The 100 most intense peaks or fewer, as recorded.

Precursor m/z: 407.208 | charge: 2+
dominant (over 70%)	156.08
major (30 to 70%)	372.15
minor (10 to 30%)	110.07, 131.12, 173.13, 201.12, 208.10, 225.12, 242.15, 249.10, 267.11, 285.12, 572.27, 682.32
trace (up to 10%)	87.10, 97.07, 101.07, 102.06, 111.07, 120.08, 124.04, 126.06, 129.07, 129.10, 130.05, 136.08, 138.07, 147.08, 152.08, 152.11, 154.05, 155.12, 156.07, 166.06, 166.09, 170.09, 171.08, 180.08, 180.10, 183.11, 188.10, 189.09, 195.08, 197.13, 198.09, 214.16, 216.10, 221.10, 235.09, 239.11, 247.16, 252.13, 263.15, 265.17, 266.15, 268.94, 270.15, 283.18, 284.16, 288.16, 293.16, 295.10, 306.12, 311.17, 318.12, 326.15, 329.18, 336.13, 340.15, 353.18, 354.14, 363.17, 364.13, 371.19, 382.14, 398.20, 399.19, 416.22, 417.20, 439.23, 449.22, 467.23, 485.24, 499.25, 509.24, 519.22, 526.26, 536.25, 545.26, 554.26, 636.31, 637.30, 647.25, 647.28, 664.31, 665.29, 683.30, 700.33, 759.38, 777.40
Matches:
1. LQSLSEH, 99%
Mods: none | Elemental formula: C34H56N10O13 | Calculated monoisotopic mass: 812.4028 Da | Matched intensity: 73% | Bond coverage: 6 of 6 | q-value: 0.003 | Protein's organism: Caenorhabditis elegans | Observed mass: 812.401 Da | Order not shown by the fragments: none
Annotation:
101.07 → immonium Q
102.06 → immonium E
110.07 → immonium H
111.07 → immonium H M+1
138.07 → y1-H2O
156.08 → y1
173.13 → internal SL-CO
183.11 → internal SL-H2O
188.10 → internal QS-CO
198.09 → internal QS-H2O
201.12 → internal SL
214.16 → a2
216.10 → internal QS
225.12 → b2-NH3
242.15 → b2
267.11 → y2-H2O
270.15 → internal SLS-H2O
285.12 → y2
288.16 → internal SLS
311.17 → b3-H2O
329.18 → b3
354.14 → y3-H2O
372.15 → y3
398.20 → p-H2O^2+
416.22 → internal QSLS
417.20 → internal SLSE
467.23 → y4-H2O
485.24 → y4
554.26 → y5-H2O
572.27 → y5
682.32 → y6-H2O
683.30 → y6-NH3
700.33 → y6

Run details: The origin of the sample is Caenorhabditis elegans. The sample: strain: syp-4::ha(ie29); gfp::cosa-1(meIs8); genotype: HA-tagged SYP-4, GFP-tagged COSA-1; material: meiotic nuclei from germline; time: young adult (48 hours after L1); medium: peptone-enriched nematode growth medium with E. coli OP50; treatment: bait: anti-HA antibody (SYP-4::HA); extract: anti-HA immunoprecipitation, in-gel digestion. Enzyme: chymotrypsin.